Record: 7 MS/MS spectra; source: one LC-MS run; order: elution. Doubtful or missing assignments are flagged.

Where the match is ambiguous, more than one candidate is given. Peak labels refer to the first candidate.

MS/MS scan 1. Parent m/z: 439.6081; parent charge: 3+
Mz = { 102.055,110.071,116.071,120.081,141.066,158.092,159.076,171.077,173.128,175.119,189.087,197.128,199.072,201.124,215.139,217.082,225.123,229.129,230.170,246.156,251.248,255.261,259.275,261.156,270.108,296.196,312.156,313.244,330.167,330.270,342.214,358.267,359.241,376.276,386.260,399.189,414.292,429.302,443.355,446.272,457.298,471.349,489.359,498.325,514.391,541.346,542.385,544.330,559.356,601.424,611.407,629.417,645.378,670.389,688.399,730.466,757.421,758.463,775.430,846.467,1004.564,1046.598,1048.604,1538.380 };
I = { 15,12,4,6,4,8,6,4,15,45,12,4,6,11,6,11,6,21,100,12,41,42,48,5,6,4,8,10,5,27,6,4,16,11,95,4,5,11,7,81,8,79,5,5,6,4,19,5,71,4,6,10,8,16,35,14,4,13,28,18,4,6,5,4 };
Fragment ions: 175.119 is y1; 246.156 is y2; 359.241 is y3; 446.272 is y4; 559.356 is y5; 688.399 is y6; 775.430 is y7; 846.467 is y8; 471.349 is b2; 542.385 is b3; 629.417 is b4; 758.463 is b5; 158.092 is y1-NH3; 229.129 is y2-NH3; 342.214 is y3-NH3; 541.346 is y5-H2O; 670.389 is y6-H2O; 757.421 is y7-H2O; 611.407 is b4-H2O; 443.355 is a2; 514.391 is a3; 601.424 is a4; 730.466 is a5; 141.066 is internal AS-H2O; 159.076 is internal AS; 173.128 is internal LS-CO; 189.087 is internal SE-CO; 199.072 is internal SE-H2O; 201.124 is internal LS; 217.082 is internal SE; 312.156 is internal SEL-H2O; 330.167 is internal SEL; 429.302 is internal K(tmt)A; 645.378 is internal K(tmt)ASE; 102.055 is immonium E; 230.170 is tag ion
Possible sequences:
* LK(tmt)ASELSLAR (firm, 99%)
PTMs: a TMT 6/10/11-plex tag on K2
Formula: C55[13C]4H106N15[15N]O17
Intensity explained: 66%
Protein match: Tektin (MGAL_10B037938, A0A8B6HQ37)
Protein positions: 432-441
Measured neutral mass: 1315.802 Da

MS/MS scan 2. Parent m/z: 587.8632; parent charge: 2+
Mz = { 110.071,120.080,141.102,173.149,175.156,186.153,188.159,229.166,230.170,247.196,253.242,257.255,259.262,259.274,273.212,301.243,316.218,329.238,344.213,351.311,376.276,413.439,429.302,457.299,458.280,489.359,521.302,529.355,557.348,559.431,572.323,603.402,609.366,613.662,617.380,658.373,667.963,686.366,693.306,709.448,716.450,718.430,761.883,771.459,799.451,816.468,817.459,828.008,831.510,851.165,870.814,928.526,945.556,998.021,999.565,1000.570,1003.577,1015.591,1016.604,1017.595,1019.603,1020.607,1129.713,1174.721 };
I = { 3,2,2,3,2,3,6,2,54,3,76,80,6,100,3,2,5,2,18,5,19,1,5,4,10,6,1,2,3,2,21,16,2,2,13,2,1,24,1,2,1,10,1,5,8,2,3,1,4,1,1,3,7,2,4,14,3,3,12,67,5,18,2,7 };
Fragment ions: 376.276 is y1; 617.380 is y4; 716.450 is y5; 329.238 is b1; 458.280 is b2; 557.348 is b3; 301.243 is a1; 529.355 is a3; 230.170 is tag ion
Possible sequences:
* (tmt)-VEVPSGK(tmt) picked at isotope +1 (speculative, 30%)
Measured neutral mass: 1173.712 Da (M+1 peak)

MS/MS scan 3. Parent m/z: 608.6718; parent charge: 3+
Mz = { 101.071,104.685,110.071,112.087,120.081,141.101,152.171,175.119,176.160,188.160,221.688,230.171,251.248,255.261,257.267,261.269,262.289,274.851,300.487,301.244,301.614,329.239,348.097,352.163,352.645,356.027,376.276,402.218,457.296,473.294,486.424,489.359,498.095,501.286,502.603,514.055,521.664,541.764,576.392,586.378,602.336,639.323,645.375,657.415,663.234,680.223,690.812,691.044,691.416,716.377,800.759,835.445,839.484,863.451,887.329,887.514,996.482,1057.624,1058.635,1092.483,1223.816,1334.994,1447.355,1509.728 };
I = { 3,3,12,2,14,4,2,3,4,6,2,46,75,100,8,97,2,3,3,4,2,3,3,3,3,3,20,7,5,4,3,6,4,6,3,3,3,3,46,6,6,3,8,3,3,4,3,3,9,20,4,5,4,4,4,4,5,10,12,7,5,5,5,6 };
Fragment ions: 376.276 is y1; 489.359 is y2; 576.392 is y3; 691.416 is y4; 402.218 is b2; 501.286 is b3; 602.336 is b4; 716.377 is b5; 863.451 is b6; 473.294 is a3; 835.445 is a6; 112.087 is immonium R-NH3; 120.081 is immonium F; 230.171 is tag ion
Possible sequences:
* (tmt)-DGVTNFNRN(deam)SLK(tmt) (good, 90%)
PTMs: a TMT 6/10/11-plex tag on the N-terminus, deamidation on N9 and a TMT 6/10/11-plex tag on K12
Formula: C73[13C]8H132N20[15N]2O25
Intensity explained: 29%
Protein match: Thymosin beta (MGAL_10B004180, A0A8B6DFA7)
Protein positions: 206-217
Measured neutral mass: 1822.994 Da

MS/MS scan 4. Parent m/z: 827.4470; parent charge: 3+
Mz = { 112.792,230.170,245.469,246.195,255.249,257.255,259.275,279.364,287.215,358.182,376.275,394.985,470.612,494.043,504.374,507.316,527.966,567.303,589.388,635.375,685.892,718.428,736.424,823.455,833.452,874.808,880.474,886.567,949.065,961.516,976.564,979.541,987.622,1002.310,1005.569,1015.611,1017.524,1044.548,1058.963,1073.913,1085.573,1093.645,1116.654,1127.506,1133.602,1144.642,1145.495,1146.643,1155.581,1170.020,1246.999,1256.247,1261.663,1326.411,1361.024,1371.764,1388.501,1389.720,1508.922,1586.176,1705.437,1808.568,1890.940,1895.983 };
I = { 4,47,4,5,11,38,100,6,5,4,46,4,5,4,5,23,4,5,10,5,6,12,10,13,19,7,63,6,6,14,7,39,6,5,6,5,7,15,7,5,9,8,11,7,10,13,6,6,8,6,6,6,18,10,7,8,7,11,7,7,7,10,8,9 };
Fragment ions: 376.275 is y1; 589.388 is y3; 718.428 is y4; 833.452 is y5; 961.516 is y6; 1015.611 is b5; 1144.642 is b6; 1371.764 is b8; 1890.940 is b12; 1044.548 is y7-CH4SO; 1116.654 is a6; 230.170 is tag ion
Possible sequences:
* (tmt)-GK(tmt)WGQEVQM(ox)QDENVK(tmt) picked at isotope +1 (firm, 99%)
PTMs: a TMT 6/10/11-plex tag on the N-terminus, a TMT 6/10/11-plex tag on K2, oxidation on M9 and a TMT 6/10/11-plex tag on K15
Formula: C99[13C]12H178N25[15N]3O33S
Intensity explained: 26%
Protein match: Galectin (MGAL_10B009328, A0A8B6G7F6)
Protein positions: 94-108
Measured neutral mass: 2479.319 Da (M+1 peak)

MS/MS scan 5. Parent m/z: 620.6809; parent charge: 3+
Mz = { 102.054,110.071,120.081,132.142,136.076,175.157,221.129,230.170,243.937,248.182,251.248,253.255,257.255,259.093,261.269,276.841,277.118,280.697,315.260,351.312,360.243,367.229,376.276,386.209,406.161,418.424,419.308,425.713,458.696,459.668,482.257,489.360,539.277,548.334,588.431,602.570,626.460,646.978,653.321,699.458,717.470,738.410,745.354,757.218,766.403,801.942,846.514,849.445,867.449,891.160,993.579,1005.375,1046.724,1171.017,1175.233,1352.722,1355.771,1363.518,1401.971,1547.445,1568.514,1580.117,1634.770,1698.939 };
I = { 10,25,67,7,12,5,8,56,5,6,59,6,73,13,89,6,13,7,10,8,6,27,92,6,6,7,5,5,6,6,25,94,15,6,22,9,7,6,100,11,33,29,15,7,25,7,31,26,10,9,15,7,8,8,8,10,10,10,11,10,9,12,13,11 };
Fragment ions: 376.276 is y1; 489.360 is y2; 588.431 is y3; 717.470 is y4; 846.514 is y5; 993.579 is y6; 367.229 is b1; 482.257 is b2; 539.277 is b3; 653.321 is b4; 766.403 is b5; 867.449 is b6; 699.458 is y4-H2O; 849.445 is b6-H2O; 425.713 is b6-NH3²⁺; 738.410 is a5; 259.093 is internal EE; 277.118 is internal FE; 406.161 is internal FEE; 102.054 is immonium E; 110.071 is immonium H; 120.081 is immonium F; 230.170 is tag ion
Possible sequences:
* (tmt)-HN(deam)GNITFEEVIK(tmt) (firm, 99%)
PTMs: a TMT 6/10/11-plex tag on the N-terminus, deamidation on N2 and a TMT 6/10/11-plex tag on K12
Formula: C78[13C]8H136N18[15N]2O25
Intensity explained: 59%
Protein match: Large ribosomal subunit protein uL11 (MGAL_10B088256, A0A8B6CEW5)
Protein positions: 100-111
Measured neutral mass: 1859.021 Da

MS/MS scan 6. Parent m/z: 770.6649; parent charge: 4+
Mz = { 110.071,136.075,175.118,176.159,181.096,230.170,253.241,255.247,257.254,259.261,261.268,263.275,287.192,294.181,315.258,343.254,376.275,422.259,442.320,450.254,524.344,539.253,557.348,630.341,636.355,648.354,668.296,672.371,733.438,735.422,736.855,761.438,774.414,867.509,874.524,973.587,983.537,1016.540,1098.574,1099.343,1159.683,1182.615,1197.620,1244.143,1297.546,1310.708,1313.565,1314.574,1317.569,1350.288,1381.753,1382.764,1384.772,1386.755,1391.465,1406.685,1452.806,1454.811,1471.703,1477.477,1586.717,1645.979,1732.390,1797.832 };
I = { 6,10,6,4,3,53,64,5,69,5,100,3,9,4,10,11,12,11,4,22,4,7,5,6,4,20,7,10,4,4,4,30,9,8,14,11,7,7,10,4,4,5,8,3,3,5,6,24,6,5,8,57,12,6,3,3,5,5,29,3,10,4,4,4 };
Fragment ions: 175.118 is y1; 539.253 is y5; 668.296 is y6; 1471.703 is y11; 1586.717 is y12; 287.192 is b1; 450.254 is b2; 648.354 is b4; 761.438 is b5; 874.524 is b6; 973.587 is b7; 630.341 is b4-H2O; 422.259 is a2; 733.438 is a5; 524.344 is internal PTLIV; 636.355 is internal YK(tmt)N(deam); 735.422 is internal VYK(tmt)N(deam); 136.075 is immonium Y; 230.170 is tag ion
Possible sequences:
* (tmt)-GYPTLIVYK(tmt)N(deam)GEMK(tmt)EEYSGGR (good, 90%)
PTMs: a TMT 6/10/11-plex tag on the N-terminus, a TMT 6/10/11-plex tag on K9, deamidation on N10 and a TMT 6/10/11-plex tag on K14
Formula: C130[13C]12H222N29[15N]3O41S
Intensity explained: 32%
Measured neutral mass: 3078.630 Da

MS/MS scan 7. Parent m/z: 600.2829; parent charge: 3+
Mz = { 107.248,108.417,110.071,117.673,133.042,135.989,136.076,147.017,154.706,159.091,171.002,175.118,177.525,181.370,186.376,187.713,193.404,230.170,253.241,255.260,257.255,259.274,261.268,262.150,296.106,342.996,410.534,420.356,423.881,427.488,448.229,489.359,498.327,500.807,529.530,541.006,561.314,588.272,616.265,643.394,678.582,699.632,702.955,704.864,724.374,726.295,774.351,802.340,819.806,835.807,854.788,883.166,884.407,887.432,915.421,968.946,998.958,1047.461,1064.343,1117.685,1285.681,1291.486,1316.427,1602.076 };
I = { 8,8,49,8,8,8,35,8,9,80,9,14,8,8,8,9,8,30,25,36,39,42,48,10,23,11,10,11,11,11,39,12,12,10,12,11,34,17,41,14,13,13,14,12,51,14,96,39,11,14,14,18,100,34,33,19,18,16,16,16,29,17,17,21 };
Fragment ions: 175.118 is y1; 262.150 is y2; 448.229 is y3; 561.314 is y4; 724.374 is y5; 884.407 is y6; 616.265 is b5; 802.340 is b6; 915.421 is b7; 588.272 is a5; 774.351 is a6; 887.432 is a7; 133.042 is immonium C(cam); 136.076 is immonium Y; 159.091 is immonium W
Possible sequences:
* TDRENWLC(cam)YIWSR (firm, 99%)
PTMs: carbamidomethylation on C8
Formula: C80H115N23O23S
Intensity explained: 44%
Protein match: Metalloendopeptidase (MGAL_10B038792, A0A8B6CNH6)
Protein positions: 353-365
Measured neutral mass: 1797.827 Da

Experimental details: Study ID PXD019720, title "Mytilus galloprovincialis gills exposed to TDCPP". Species sampled: Mytilus galloprovincialis. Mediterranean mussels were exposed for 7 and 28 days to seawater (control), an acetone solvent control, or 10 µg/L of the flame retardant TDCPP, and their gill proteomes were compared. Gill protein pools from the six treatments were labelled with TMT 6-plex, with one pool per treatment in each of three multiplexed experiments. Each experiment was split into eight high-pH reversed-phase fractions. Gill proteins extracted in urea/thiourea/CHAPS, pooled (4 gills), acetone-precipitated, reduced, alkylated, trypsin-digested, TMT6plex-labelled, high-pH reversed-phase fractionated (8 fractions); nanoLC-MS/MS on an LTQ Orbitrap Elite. Sample conditions: run type: fraction series; material: gills; mixed conditions: control, solvent control (acetone) and TDCPP 10 µg/L at 7 and 28 days; extract: high pH reversed-phase peptide fraction; fraction: fraction 5. Enzyme: trypsin. The instrument was LTQ Orbitrap Elite.